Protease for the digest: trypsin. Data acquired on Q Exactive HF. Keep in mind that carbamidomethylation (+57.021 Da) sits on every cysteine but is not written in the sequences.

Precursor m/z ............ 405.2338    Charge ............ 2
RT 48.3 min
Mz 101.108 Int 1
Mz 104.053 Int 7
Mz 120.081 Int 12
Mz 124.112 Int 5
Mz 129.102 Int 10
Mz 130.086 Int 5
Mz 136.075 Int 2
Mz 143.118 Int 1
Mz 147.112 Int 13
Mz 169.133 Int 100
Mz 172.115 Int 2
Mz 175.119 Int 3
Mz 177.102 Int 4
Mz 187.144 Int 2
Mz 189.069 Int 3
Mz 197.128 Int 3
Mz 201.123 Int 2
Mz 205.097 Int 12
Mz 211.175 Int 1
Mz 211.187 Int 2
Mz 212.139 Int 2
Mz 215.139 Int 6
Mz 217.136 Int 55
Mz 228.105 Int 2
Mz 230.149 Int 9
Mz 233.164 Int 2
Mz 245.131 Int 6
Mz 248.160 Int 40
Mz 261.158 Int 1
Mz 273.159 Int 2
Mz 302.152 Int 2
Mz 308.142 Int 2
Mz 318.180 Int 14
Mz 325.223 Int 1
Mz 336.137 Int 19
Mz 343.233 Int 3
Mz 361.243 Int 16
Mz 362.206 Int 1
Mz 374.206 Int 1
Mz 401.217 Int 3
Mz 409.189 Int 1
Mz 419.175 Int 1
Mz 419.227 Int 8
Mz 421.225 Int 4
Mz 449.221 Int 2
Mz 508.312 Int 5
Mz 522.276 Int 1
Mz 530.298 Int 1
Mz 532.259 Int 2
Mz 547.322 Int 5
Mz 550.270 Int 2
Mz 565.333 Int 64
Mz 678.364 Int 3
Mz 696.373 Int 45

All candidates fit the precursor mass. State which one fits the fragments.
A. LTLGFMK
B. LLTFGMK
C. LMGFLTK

(C)
Matching b and y ions: 3 for A, 2 for B and 9 for C.

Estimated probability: 99%
Peak annotations:
  101.108 Imm-K
  104.053 Imm-M
  120.081 Imm-F
  129.102 y1-H2O
  130.086 y1-NH3
  147.112 y1
  177.102 int. GF-CO
  187.144 int. LT-CO
  189.069 int. MG
  197.128 int. LT-H2O
  205.097 int. GF
  215.139 int. LT
  217.136 a2
  230.149 y2-H2O
  233.164 int. FL-CO
  245.131 b2
  248.160 y2
  261.158 int. FL
  302.152 b3
  318.180 int. GFL
  336.137 int. MGF
  343.233 y3-H2O
  361.243 y3
  362.206 int. FLT
  419.227 int. GFLT
  421.225 a4
  449.221 b4
  508.312 y4
  547.322 y5-H2O
  565.333 y5
  678.364 y6-H2O
  696.373 y6